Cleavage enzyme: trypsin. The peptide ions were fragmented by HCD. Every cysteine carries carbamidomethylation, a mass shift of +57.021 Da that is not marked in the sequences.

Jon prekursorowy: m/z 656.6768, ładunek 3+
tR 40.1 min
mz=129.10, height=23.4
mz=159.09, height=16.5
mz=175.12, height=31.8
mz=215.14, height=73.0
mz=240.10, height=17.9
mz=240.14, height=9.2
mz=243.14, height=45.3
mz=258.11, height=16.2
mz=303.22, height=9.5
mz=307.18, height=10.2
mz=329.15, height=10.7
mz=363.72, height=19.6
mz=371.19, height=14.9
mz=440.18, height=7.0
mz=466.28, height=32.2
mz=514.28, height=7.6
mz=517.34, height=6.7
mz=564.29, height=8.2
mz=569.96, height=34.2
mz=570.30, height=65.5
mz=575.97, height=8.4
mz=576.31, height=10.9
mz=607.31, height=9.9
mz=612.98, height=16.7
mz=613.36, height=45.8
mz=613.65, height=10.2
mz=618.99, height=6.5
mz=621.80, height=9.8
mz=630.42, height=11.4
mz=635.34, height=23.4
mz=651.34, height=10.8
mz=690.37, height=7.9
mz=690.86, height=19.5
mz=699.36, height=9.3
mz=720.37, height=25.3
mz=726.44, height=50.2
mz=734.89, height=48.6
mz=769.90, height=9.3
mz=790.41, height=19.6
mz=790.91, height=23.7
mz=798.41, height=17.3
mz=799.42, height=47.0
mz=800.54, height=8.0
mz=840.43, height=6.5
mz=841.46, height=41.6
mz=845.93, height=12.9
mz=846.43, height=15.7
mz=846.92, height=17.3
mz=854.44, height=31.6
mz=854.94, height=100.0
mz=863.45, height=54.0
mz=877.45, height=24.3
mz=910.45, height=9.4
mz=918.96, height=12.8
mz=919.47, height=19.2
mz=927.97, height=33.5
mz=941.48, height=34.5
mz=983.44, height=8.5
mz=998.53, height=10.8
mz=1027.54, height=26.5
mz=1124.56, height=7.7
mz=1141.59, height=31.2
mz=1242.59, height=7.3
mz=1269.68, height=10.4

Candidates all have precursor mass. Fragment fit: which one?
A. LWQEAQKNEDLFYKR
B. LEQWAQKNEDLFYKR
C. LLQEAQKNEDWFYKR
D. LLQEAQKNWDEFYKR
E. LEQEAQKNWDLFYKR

Answer: E, LEQEAQKNWDLFYKR. Per candidate, the matched b and y ions number 11 for A, 15 for B, 7 for C, 6 for D and 22 for E.

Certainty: high, 99%
Peaks accounted for:
immonium W: 159.09
y1: 175.12
a2: 215.14
int EQ-18: 240.10
b2: 243.14
int EQ: 258.11
y2: 303.22
y4^2: 307.18
int QEA: 329.15
y5^2: 363.72
b3: 371.19
y3: 466.28
y7^2: 514.28
y13^3: 575.97
y13^3 isotope: 576.31
y4: 613.36
y14^3: 618.99
b10^2: 621.80
y9^2: 635.34
y10-18^2: 690.37
y10-17^2: 690.86
y5: 726.44
y11^2: 734.89
y12-18^2: 790.41
y12-17^2: 790.91
y12^2: 799.42
y6: 841.46
y13-18^2: 854.44
y13-17^2: 854.94
y13^2: 863.45
y14-18^2: 918.96
y14-17^2: 919.47
y14^2: 927.97
b8: 941.48
y7: 1027.54
y8-17: 1124.56
y8: 1141.59
b10: 1242.59
y9: 1269.68